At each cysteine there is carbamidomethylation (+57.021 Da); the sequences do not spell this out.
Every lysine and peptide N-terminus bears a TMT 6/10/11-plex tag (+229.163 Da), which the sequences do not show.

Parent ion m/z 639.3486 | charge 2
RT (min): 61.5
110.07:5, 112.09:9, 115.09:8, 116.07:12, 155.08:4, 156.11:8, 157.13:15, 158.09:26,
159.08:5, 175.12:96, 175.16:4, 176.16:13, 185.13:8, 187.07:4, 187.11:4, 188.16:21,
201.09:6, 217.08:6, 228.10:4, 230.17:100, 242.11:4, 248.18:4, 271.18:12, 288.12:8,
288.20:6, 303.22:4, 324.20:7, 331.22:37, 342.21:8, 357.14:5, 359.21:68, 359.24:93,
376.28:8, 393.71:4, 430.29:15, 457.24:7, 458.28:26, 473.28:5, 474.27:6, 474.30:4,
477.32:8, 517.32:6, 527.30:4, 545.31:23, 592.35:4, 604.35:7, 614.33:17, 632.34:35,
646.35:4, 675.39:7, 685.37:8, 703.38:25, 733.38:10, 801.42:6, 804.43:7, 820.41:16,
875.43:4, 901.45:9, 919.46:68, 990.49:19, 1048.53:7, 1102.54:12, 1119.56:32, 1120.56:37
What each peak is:
* 230.17 = cleaved tag
* 175.12 = y1
* 359.24 = y3
* 919.46 = b7
* 359.21 = b1
* 331.22 = a1
* 632.34 = b4
* 458.28 = b2
* 158.09 = y1-NH3
* 703.38 = b5
* 545.31 = b3
* 990.49 = b8
* 614.33 = b4-H2O
* 820.41 = y8
* 157.13 = AL-CO internal
* 430.29 = a2
* 271.18 = y2-NH3
* 733.38 = y7
* 112.09 = immonium R-NH3
* 901.45 = b7-H2O
* 185.13 = AL internal
* 342.21 = y3-NH3
* 288.12 = ATN[+0.9840] internal
* 685.37 = b5-H2O
* 804.43 = b6
* 675.39 = a5
* 457.24 = y4-NH3
* 604.35 = a4
* 217.08 = TN[+0.9840] internal
* 517.32 = a3
* 474.27 = y4
* 288.20 = y2
* 159.08 = SA internal
* 527.30 = b3-H2O
* 187.07 = N[+0.9840]A internal
* 187.11 = VS internal
* 646.35 = y6
Hits:
- EVSSATN[+0.9840]ALR, 99%
PTMs: deamidation on N7; Molecular formula: C50[13C]4H93N14[15N]O20; Observed mass: 1276.683 Da

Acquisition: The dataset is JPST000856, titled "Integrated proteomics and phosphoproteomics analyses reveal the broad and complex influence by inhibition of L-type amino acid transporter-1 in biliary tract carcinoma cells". This one is from Homo sapiens. Experimental condition: strain: KKU-100; material: biliary tract cancer cells; extract: whole proteome. Digestion: trypsin. Run on Q Exactive.